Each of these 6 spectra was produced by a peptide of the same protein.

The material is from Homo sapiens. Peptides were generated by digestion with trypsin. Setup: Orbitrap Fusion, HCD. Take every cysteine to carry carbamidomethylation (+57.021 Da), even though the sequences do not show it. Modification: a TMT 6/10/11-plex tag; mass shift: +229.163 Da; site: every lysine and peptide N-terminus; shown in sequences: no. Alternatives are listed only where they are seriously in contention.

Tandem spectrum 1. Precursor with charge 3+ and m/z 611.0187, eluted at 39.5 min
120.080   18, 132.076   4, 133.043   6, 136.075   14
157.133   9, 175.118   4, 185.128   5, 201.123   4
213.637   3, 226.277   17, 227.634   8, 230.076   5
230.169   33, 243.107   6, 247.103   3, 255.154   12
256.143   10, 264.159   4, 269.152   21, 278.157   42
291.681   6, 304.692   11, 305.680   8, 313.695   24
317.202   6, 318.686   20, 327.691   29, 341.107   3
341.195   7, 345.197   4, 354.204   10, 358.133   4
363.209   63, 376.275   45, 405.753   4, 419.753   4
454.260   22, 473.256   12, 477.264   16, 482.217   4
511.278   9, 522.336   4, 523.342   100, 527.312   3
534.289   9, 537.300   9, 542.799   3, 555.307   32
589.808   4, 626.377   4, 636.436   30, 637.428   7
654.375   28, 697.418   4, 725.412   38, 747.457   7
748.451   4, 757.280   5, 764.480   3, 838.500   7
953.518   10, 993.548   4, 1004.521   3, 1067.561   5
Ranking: {"SHTVAIDNQIFK": 0.99}
Ion assignments: y1 = 376.275 | y2 = 523.342 | y3 = 636.436 | y4 = 764.480 | y6 = 993.548 | b1 = 317.202 | b2 = 454.260 | b2++ = 227.634 | b3 = 555.307 | b3++ = 278.157 | b4 = 654.375 | b4++ = 327.691 | b5 = 725.412 | b5++ = 363.209 | b6 = 838.500 | b6++ = 419.753 | b7 = 953.518 | b7++ = 477.264 | b8 = 1067.561 | b8++ = 534.289 | y4-NH3 = 747.457 | b3-H2O = 537.300 | b3-H2O++ = 269.152 | b4-H2O++ = 318.686 | b5-H2O++ = 354.204 | b9-NH3++ = 589.808 | a3 = 527.312 | a4 = 626.377 | a5 = 697.418 | int. AI-CO = 157.133 | int. AI = 185.128 | int. TV = 201.123 | int. DN = 230.076 | int. NQ = 243.107 | int. DNQ = 358.133 | F immonium = 120.080 | tag ion = 230.169

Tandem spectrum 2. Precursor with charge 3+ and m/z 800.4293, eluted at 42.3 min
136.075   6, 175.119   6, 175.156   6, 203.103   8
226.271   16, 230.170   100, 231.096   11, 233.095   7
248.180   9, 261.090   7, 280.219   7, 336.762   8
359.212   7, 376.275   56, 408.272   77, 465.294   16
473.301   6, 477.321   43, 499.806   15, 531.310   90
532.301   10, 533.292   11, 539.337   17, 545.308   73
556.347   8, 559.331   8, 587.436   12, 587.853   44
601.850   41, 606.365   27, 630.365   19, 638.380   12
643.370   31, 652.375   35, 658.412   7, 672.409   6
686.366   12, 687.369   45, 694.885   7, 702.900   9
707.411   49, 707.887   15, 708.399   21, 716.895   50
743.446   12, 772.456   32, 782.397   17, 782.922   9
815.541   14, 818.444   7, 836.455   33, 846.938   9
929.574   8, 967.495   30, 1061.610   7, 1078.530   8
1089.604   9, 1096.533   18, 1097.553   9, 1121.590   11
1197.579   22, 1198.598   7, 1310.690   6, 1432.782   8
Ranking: {"KIDNCLTEMETETK": 0.99}
Ion assignments: y1 = 376.275 | y2 = 477.321 | y3 = 606.365 | y4 = 707.411 | y5 = 836.455 | y6 = 967.495 | y7 = 1096.533 | y8 = 1197.579 | b3 = 815.541 | b3++ = 408.272 | b4 = 929.574 | b4++ = 465.294 | b5 = 1089.604 | b5++ = 545.308 | b6++ = 601.850 | b7++ = 652.375 | b8 = 1432.782 | b8++ = 716.895 | b10++ = 846.938 | y5-H2O = 818.444 | y7-H2O = 1078.530 | b7-H2O++ = 643.370 | b8-H2O++ = 707.887 | a5 = 1061.610 | int. TE-CO = 203.103 | int. TE = 231.096 | int. EM-CO = 233.095 | int. EM = 261.090 | tag ion = 230.170

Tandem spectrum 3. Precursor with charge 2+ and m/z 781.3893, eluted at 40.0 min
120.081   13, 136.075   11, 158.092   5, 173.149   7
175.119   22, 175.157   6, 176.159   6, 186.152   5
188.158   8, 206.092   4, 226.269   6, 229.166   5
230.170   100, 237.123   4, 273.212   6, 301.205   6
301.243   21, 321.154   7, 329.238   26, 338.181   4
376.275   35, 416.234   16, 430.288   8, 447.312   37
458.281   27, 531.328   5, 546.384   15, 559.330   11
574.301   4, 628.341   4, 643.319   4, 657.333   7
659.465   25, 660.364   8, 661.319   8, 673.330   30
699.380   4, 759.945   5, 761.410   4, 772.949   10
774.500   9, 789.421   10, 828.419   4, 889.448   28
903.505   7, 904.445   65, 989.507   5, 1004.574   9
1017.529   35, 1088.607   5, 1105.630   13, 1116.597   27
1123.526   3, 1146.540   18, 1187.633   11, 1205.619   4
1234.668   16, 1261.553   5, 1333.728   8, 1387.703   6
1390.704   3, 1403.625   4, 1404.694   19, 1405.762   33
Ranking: {"ADGTSLDFSTYR": 0.99}
Ion assignments: y1 = 175.119 | y2 = 338.181 | y5 = 673.330 | y10 = 1146.540 | y11 = 1261.553 | b1 = 301.205 | b2 = 416.234 | b4 = 574.301 | b7 = 889.448 | y1-NH3 = 158.092 | y2-NH3 = 321.154 | b5-H2O = 643.319 | a1 = 273.212 | F immonium = 120.081 | Y immonium = 136.075 | tag ion = 230.170

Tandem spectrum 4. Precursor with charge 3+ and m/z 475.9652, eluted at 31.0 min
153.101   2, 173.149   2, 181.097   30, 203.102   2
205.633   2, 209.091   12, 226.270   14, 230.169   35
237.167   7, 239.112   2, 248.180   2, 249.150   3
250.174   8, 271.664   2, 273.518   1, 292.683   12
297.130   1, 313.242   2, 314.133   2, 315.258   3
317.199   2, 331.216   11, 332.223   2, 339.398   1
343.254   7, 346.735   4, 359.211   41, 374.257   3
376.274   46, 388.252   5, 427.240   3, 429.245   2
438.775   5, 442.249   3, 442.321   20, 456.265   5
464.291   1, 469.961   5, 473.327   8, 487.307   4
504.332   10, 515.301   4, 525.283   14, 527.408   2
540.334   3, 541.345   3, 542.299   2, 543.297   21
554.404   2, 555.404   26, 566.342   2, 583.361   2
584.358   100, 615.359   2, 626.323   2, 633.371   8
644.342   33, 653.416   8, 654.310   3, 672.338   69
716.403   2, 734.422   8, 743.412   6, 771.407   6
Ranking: {"IVLHTEQK": 0.99}
Ion assignments: y1 = 376.274 | y2 = 504.332 | y3 = 633.371 | y4 = 734.422 | b1 = 343.254 | b2 = 442.321 | b3 = 555.404 | b4++ = 346.735 | y2-NH3 = 487.307 | y3-H2O = 615.359 | y5-H2O++ = 427.240 | b5-H2O++ = 388.252 | a1 = 315.258 | a3 = 527.408 | precursor-H2O+++ = 469.961 | tag ion = 230.169

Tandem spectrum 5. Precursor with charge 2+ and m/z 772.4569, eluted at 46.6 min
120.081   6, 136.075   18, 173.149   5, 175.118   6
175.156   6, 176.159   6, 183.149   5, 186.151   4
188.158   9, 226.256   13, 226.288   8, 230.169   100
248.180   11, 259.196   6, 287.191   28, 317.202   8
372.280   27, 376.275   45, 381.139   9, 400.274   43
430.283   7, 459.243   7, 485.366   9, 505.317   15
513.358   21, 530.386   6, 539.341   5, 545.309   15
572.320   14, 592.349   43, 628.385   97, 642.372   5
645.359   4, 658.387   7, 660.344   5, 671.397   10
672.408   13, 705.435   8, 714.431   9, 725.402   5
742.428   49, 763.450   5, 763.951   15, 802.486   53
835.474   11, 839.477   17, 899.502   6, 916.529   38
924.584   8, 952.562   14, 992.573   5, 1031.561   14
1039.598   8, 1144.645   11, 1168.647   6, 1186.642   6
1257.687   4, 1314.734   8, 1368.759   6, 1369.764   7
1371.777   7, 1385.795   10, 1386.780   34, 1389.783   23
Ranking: {"GLLDNPISEK": 0.99}
Ion assignments: y1 = 376.275 | y2 = 505.317 | y3 = 592.349 | y4 = 705.435 | y5 = 802.486 | y6 = 916.529 | y7 = 1031.561 | y8 = 1144.645 | b1 = 287.191 | b2 = 400.274 | b3 = 513.358 | b4 = 628.385 | b5 = 742.428 | b6 = 839.477 | b7 = 952.562 | b8 = 1039.598 | b9 = 1168.647 | y6-NH3 = 899.502 | b5-NH3 = 725.402 | a1 = 259.196 | a2 = 372.280 | a3 = 485.366 | a5 = 714.431 | precursor-H2O++ = 763.450 | tag ion = 230.169

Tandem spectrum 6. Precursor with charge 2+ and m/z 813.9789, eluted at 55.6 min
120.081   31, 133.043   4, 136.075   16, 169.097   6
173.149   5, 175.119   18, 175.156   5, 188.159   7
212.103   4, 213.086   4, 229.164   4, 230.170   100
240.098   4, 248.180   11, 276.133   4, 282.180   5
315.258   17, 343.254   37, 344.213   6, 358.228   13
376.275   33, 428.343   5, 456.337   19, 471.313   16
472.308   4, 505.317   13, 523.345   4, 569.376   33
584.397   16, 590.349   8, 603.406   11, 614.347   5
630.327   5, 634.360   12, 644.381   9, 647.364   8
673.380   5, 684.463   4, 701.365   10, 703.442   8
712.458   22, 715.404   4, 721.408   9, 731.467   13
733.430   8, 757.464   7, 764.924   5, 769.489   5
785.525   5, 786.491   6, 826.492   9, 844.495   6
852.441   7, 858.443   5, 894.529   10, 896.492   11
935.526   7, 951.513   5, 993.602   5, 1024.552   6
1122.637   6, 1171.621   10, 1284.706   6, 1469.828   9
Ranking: {"LIFQYVEEK": 0.99}
Ion assignments: y1 = 376.275 | y2 = 505.317 | y3 = 634.360 | y4 = 733.430 | y5 = 896.492 | y6 = 1024.552 | y7 = 1171.621 | y8 = 1284.706 | b1 = 343.254 | b2 = 456.337 | b3 = 603.406 | b4 = 731.467 | b5 = 894.529 | b6 = 993.602 | b7 = 1122.637 | a1 = 315.258 | a2 = 428.343 | F immonium = 120.081 | Y immonium = 136.075 | tag ion = 230.170

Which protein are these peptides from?
Outer kinetochore KNL1 complex subunit KNL1 (KNL1, Q8NG31).